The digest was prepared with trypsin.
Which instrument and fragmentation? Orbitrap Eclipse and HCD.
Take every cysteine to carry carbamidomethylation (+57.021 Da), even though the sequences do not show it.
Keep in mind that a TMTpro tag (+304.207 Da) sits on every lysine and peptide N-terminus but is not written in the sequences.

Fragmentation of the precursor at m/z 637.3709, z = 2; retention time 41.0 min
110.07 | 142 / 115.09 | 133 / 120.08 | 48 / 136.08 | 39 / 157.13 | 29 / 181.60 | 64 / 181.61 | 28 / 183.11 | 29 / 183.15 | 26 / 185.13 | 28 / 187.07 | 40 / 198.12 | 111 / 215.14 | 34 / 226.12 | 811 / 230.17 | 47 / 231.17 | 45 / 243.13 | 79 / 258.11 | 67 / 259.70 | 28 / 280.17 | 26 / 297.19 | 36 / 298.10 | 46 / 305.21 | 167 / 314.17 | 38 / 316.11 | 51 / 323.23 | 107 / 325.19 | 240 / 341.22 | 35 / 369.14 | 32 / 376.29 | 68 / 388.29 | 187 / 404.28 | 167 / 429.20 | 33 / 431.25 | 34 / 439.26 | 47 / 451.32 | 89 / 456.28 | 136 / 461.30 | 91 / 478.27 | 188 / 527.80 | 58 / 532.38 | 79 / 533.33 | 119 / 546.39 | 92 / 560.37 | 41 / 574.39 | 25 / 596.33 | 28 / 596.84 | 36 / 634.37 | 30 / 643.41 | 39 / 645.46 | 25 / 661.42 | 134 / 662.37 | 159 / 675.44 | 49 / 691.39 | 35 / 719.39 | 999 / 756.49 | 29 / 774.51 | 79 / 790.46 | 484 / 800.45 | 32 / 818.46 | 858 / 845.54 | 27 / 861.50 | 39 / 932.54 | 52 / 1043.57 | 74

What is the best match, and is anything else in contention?
VEEGVPQVL
How sure: high
Also possible: n/a

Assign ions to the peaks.
y2: 231.17
int(EEG-H2O): 298.10
whole tag: 305.21
int(EEG): 316.11
int(VPQ): 325.19
y3-H2O: 341.22
a1: 376.29
b1: 404.28
y4-NH3: 439.26
y4: 456.28
b2: 533.33
a3: 634.37
b3: 662.37
a4: 691.39
b4: 719.39
a5: 790.46
b5-H2O: 800.45
b5: 818.46
b7: 1043.57

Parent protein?
Collagen alpha-3(VI) chain (Col6a3, E9PWQ3), residues 341 to 349.

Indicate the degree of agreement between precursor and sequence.
Against the calculated m/z of 637.3698, the error is +1.8 ppm.

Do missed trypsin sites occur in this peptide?
There are none.

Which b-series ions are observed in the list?
b1, b2, b3, b4, b5 and b7.